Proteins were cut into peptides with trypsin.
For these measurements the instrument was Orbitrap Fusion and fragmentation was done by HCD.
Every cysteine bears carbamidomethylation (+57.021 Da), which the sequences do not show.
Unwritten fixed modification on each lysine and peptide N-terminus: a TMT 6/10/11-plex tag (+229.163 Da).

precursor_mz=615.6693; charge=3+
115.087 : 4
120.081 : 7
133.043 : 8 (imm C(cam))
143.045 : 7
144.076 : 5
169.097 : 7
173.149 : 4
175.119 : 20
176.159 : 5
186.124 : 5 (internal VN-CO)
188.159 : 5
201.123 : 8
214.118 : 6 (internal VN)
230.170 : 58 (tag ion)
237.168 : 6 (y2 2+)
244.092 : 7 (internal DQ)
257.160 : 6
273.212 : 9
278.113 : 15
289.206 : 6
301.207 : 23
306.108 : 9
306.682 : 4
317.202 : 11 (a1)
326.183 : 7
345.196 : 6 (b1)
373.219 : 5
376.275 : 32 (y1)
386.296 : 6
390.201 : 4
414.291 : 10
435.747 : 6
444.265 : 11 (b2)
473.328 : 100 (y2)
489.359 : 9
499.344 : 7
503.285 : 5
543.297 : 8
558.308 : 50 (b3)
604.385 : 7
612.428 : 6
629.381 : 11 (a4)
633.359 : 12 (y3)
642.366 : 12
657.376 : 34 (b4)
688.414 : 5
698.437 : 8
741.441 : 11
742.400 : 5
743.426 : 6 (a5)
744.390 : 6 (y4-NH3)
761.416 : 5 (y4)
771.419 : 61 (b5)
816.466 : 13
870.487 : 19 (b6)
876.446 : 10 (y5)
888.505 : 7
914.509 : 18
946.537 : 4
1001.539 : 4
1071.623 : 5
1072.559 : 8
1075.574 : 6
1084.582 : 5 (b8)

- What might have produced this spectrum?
  - DVNVNVVDQCPK [99%]